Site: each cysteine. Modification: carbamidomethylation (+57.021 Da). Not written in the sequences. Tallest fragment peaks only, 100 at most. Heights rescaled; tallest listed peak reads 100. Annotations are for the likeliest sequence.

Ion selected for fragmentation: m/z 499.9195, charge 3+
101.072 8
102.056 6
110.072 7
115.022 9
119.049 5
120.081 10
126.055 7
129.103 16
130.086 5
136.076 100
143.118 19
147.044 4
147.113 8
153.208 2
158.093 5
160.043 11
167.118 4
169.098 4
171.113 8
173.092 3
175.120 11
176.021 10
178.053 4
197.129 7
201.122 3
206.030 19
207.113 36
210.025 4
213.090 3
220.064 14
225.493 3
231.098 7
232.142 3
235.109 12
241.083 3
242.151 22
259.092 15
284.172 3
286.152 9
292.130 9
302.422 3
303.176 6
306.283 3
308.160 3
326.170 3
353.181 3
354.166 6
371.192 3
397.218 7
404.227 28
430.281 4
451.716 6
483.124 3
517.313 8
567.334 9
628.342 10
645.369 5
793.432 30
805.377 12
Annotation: 102.056 is Imm-E, 110.072 is Imm-H, 136.076 is Imm-Y, 158.093 is y1-NH3, 175.120 is y1, 207.113 is a2, 235.109 is b2, 242.151 is AGL internal, 284.172 is y5++, 292.130 is b3, 397.218 is y7++, 430.281 is y4, 567.334 is y5, 793.432 is y7
Best match: YAGLADNPEHALAR
Probability: 90%
PTMs: none; Theoretical neutral mass: 1496.7372 Da; Intensity explained: 44%; Bond coverage: 6 of 13; Precursor neutral mass: 1496.737 Da

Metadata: Proteins were proteolysed with trypsin. Spectrometer: Orbitrap Fusion. Charge deconvolution was applied to those fragments whose charge was readable.